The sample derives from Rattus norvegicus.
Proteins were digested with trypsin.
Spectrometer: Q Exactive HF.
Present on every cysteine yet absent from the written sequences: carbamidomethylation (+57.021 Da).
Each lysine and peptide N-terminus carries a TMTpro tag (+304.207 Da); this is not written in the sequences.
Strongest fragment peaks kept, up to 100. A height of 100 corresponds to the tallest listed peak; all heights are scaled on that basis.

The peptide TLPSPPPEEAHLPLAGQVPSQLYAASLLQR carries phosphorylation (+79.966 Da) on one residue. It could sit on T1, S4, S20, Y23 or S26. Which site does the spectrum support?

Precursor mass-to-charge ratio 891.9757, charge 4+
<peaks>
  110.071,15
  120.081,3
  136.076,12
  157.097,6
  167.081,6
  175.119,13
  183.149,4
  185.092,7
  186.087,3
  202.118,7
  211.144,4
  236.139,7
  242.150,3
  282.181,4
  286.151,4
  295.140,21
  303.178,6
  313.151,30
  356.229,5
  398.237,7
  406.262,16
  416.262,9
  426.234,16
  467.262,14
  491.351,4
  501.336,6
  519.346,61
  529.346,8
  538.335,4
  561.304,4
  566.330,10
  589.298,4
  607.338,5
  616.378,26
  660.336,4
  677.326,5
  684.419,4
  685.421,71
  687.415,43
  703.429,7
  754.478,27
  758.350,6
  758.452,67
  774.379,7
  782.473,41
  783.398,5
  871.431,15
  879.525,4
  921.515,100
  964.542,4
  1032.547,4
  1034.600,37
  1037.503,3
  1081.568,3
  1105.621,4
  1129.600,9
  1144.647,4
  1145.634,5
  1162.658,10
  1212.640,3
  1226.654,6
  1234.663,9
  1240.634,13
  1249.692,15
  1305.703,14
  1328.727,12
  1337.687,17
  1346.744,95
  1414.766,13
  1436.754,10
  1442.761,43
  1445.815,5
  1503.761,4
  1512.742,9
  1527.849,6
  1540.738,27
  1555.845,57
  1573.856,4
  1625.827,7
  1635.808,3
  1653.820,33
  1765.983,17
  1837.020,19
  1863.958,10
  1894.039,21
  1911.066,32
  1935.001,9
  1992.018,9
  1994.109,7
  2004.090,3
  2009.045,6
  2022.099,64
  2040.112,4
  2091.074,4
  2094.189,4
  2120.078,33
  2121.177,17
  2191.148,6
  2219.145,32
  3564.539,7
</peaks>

S4 accounts for b1 at 406.262 and b2 at 519.346, which T1 cannot do. S4 fits y12 at 1346.744, b17 at 2120.078 and b18 at 2219.145; the alternative, S20, fails to. A modification at S4 accounts for y8 at 921.515, y9 at 1034.600 and y12 at 1346.744, whereas one at Y23 does not. The position is S4, as in TLPS(ph)PPPEEAHLPLAGQVPSQLYAASLLQR.

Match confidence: 0.99
Marked peaks:
110.071  H immonium
136.076  Y immonium
157.097  internal-PS-CO
167.081  internal-PS-H2O
175.119  y1
183.149  internal-LP-CO
185.092  internal-PS
186.087  internal-GQ
211.144  internal-LP
242.150  internal-QL
282.181  internal-PLA
286.151  y2-NH3
295.140  internal-PSQ-H2O
303.178  y2
313.151  internal-PSQ
406.262  b1
416.262  y3
426.234  internal-PSQL
467.262  internal-PLAGQ
491.351  a2
501.336  b2-H2O
519.346  b2
529.346  y4
566.330  internal-PLAGQV
589.298  internal-PSQLY
616.378  y5
660.336  internal-PSQLYA
677.326  internal-PEEAHL
685.421  b4-H3PO4
687.415  y6
758.452  y7
782.473  b5-H3PO4
783.398  b4
879.525  b6-H3PO4
921.515  y8
1034.600  y9
1105.621  b8-H3PO4
1144.647  y10-H2O
1145.634  y10-NH3
1162.658  y10
1234.663  b9-H3PO4
1249.692  y11
1305.703  b10-H3PO4
1328.727  y12-H2O
1346.744  y12
1442.761  b11-H3PO4
1445.815  y13
1512.742  a11
1540.738  b11
1555.845  b12-H3PO4
1625.827  a12
1635.808  b12-H2O
1653.820  b12
1765.983  b14-H3PO4
1837.020  b15-H3PO4
1863.958  b14
1894.039  b16-H3PO4
1935.001  b15
1992.018  b16
2022.099  b17-H3PO4
2120.078  b17
2121.177  b18-H3PO4
2191.148  a18
2219.145  b18